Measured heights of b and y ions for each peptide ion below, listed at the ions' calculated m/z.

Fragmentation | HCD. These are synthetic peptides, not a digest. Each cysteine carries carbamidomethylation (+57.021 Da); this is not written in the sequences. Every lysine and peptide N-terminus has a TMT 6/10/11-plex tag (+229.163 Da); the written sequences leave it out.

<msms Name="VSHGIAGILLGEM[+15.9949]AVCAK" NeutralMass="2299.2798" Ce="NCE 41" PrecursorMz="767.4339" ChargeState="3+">
<mz>277.168 304.175 305.679 329.239 362.221 376.276 397.740 416.271 426.250 447.313 482.793 539.335 553.330 595.877 607.344 610.351 624.387 688.909 706.412 723.435 777.449 794.472 851.494 964.578 1077.662 1190.746</mz>
<intensity>9 1 48 5 22 22 23 5 100 19 26 12 7 1 42 23 1 3 17 10 11 5 18 10 5 1</intensity>
<annotation>"b3^2" "y3^2" "b4^2" "b1" "b5^2" "y1" "b6^2" "b2" "b7^2" "y2" "b8^2" "b9^2" "b3" "b10^2" "y3" "b4" "b11^2" "b12^2" "y4" "b5" "y5" "b6" "b7" "b8" "b9" "b10"</annotation>
</msms>

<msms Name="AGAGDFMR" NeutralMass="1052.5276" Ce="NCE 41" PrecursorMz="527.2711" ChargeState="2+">
<mz>175.119 301.207 306.159 358.229 429.266 453.228 486.287 568.255 601.314 625.276 696.313 748.383 753.335</mz>
<intensity>56 11 5 6 10 57 12 1 100 2 2 19 10</intensity>
<annotation>"y1" "b1" "y2" "b2" "b3" "y3" "b4" "y4" "b5" "y5" "y6" "b6" "y7"</annotation>
</msms>

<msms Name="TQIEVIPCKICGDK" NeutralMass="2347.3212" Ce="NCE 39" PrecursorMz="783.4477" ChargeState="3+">
<mz>331.218 376.276 459.276 491.303 548.324 572.361 589.852 669.867 701.403 708.355 718.394 764.452 774.936 800.472 820.994 821.439 824.470 888.991 913.556 945.533 987.034 1178.697 1338.727 1435.780</mz>
<intensity>43 100 62 7 20 26 6 5 87 36 67 12 11 69 6 15 5 5 36 4 10 2 2 14</intensity>
<annotation>"b1" "y1" "b2" "y2" "y3" "b3" "y6^2" "y7^2" "b4" "y4" "y8^2" "b9^2" "y9^2" "b5" "b10^2" "y5" "y10^2" "y11^2" "b6" "y12^2" "b13^2" "y6" "y7" "y8"</annotation>
</msms>

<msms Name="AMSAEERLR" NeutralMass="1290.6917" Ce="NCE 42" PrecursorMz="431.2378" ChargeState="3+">
<mz>175.119 222.656 287.177 288.203 301.207 387.217 430.733 432.248 444.304 496.253 502.755 519.280 573.347 590.317 719.360 848.402 860.458</mz>
<intensity>100 27 78 47 83 5 12 73 5 18 11 84 6 33 15 4 8</intensity>
<annotation>"y1" "y3^2" "y4^2" "y2" "b1" "y6^2" "y7^2" "b2" "y3" "y8^2" "b7^2" "b3" "y4" "b4" "b5" "b6" "y7"</annotation>
</msms>

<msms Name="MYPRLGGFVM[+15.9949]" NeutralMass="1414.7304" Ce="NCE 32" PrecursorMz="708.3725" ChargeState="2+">
<mz>166.053 265.122 361.211 412.190 445.760 474.270 502.781 524.274 576.315 621.327 625.849 777.428 890.512 892.471 947.533 1004.555 1055.534 1151.623 1250.692</mz>
<intensity>36 18 35 2 3 4 4 38 40 3 100 3 2 17 2 3 19 12 8</intensity>
<annotation>"y1" "y2" "b1" "y3" "b5^2" "b6^2" "b7^2" "b2" "b8^2" "b3" "b9^2" "b4" "b5" "y8" "b6" "b7" "y9" "b8" "b9"</annotation>
</msms>

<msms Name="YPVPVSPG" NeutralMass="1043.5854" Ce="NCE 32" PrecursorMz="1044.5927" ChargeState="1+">
<mz>173.092 260.124 359.193 393.234 456.245 490.286 555.314 589.355 652.366 686.407 785.476 872.508</mz>
<intensity>6 12 5 87 15 23 6 62 100 16 12 15</intensity>
<annotation>"y2" "y3" "y4" "b1" "y5" "b2" "y6" "b3" "y7" "b4" "b5" "b6"</annotation>
</msms>

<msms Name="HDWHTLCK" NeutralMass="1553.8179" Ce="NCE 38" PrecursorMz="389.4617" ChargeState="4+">
<mz>184.118 268.657 269.136 302.819 334.671 367.229 376.276 403.201 453.725 482.256 536.306 649.390 668.335 750.438 805.394</mz>
<intensity>21 4 5 3 4 17 100 23 12 86 73 7 41 6 4</intensity>
<annotation>"b1^2" "y2^2" "b4^3" "b5^3" "b3^2" "b1" "y1" "b4^2" "b5^2" "b2" "y2" "y3" "b3" "y4" "b4"</annotation>
</msms>

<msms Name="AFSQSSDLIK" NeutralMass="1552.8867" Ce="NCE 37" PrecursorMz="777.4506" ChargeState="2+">
<mz>301.207 376.276 448.276 489.360 535.308 602.444 663.366 717.471 750.398 804.503 837.430 891.535 952.457 1019.593 1065.541 1106.625 1178.625 1253.694</mz>
<intensity>76 100 44 33 29 62 27 11 17 14 8 20 88 6 30 15 15 11</intensity>
<annotation>"b1" "y1" "b2" "y2" "b3" "y3" "b4" "y4" "b5" "y5" "b6" "y6" "b7" "y7" "b8" "y8" "b9" "y9"</annotation>
</msms>

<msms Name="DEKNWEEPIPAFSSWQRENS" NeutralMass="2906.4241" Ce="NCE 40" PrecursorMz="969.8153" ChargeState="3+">
<mz>345.197 349.135 416.252 473.274 474.240 505.237 566.314 630.835 633.295 695.356 743.883 800.425 819.374 831.498 884.470 906.406 945.541 993.438 1131.620 1140.507 1211.544 1260.662 1308.597 1389.705 1421.681 1486.758 1518.734 1647.776</mz>
<intensity>36 2 8 32 15 8 33 100 7 86 76 20 8 6 4 12 14 16 5 15 10 9 63 7 4 3 13 3</intensity>
<annotation>"b1" "y3" "b3^2" "b4^2" "b2" "y4" "b5^2" "b6^2" "y5" "b7^2" "b8^2" "b9^2" "y6" "b3" "b11^2" "y7" "b4" "y8" "b5" "y9" "y10" "b6" "y11" "b7" "y12" "b8" "y13" "y14"</annotation>
</msms>

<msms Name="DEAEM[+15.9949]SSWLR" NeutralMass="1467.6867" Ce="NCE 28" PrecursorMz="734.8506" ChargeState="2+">
<mz>175.119 345.197 474.240 545.277 674.319</mz>
<intensity>100 50 33 17 50</intensity>
<annotation>"y1" "b1" "b2" "b3" "b4"</annotation>
</msms>

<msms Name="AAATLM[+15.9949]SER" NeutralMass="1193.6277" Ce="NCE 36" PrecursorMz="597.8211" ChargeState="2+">
<mz>175.119 301.207 304.162 372.244 391.194 443.282 544.329 657.413 804.449 891.481 894.435</mz>
<intensity>100 40 14 29 13 33 65 65 13 4 9</intensity>
<annotation>"y1" "b1" "y2" "b2" "y3" "b3" "b4" "b5" "b6" "b7" "y8"</annotation>
</msms>

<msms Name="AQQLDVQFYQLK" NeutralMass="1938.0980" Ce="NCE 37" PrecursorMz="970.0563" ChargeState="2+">
<mz>301.207 376.276 429.266 489.360 557.324 617.418 670.409 780.482 785.435 884.504 927.550 1012.562 1055.609 1154.677 1159.631 1269.704 1322.694 1382.788 1450.753 1510.847 1563.837 1638.905</mz>
<intensity>38 57 39 36 46 25 22 25 100 29 21 37 16 17 19 9 10 6 8 3 3 2</intensity>
<annotation>"b1" "y1" "b2" "y2" "b3" "y3" "b4" "y4" "b5" "b6" "y5" "b7" "y6" "y7" "b8" "y8" "b9" "y9" "b10" "y10" "b11" "y11"</annotation>
</msms>